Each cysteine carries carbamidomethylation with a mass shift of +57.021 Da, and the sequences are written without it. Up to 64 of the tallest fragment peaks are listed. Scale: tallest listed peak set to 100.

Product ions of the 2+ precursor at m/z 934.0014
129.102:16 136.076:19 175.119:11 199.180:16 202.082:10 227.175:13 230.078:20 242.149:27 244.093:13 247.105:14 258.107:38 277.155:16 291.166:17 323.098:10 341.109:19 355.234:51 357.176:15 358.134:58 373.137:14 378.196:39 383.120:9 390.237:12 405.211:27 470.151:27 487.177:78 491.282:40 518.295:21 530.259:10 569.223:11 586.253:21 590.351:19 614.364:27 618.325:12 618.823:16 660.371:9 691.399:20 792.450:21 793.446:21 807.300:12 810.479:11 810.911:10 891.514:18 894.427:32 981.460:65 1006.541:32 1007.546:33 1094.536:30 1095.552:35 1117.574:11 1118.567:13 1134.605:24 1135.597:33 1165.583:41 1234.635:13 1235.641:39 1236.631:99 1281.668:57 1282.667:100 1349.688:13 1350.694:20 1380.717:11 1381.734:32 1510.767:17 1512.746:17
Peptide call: ILQYLAAISPYSSEVGR
Confidence: very strong
Molecular formula: C85H135N21O26
Calculated mass: 1865.9887 Da
Intensity explained: 32%
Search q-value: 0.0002
Residues whose order the peaks leave open: P10-G16
Explained peaks:
m/z 175.12: y1+
m/z 894.43: y8+
m/z 981.46: y9+
m/z 1094.54: y10+
m/z 1165.58: y11+
m/z 1236.63: y12+
m/z 618.82: y12++
m/z 1349.69: y13+
m/z 1512.75: y14+
m/z 227.18: b2+
m/z 355.23: b3+
m/z 518.30: b4+
m/z 530.26: y5-NH3+
m/z 614.36: b5-NH3+
m/z 199.18: a2+
m/z 405.21: internal LQY
m/z 136.08: Y immonium
m/z 1350.69: y13+ iso1

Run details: The protease used was trypsin. Recorded with HCD fragmentation (instrument: Q Exactive HF-X).